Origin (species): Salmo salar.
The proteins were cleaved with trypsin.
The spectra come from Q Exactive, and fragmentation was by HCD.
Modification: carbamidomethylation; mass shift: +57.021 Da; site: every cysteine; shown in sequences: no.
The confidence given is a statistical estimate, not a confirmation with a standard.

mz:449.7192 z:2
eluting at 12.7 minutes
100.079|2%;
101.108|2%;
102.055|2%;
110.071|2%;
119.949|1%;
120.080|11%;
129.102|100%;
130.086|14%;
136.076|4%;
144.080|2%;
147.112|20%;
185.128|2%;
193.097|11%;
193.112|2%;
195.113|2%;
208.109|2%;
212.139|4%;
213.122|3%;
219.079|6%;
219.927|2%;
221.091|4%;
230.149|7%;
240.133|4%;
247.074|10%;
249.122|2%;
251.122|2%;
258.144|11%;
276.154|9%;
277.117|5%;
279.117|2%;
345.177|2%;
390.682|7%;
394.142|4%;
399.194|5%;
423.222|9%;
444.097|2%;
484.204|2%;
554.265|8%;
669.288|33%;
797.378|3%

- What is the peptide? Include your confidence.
  TKDMFEK - 99%

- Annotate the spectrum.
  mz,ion
101.108,immonium K
102.055,immonium E
120.080,immonium F
129.102,y1-18
130.086,y1-17
147.112,y1
212.139,b2-18
213.122,b2-17
219.079,DM-28 internal
230.149,b2
247.074,DM internal
249.122,FE-28 internal
251.122,MF-28 internal
258.144,y2-18
276.154,y2
277.117,FE internal
279.117,MF internal
345.177,b3
390.682,y6-17^2
394.142,DMF internal
399.194,y6^2
423.222,y3
554.265,y4
669.288,y5
797.378,y6

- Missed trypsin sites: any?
  1, after K2.

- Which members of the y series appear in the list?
  y1, y2, y3, y4, y5 and y6.

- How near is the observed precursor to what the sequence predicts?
  The theoretical m/z is 449.7206, which gives an error of -3.1 ppm.

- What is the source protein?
  Apolipoprotein C-I (APOC1, B5XE16), residues 49 to 55 (shared; other genes: 1).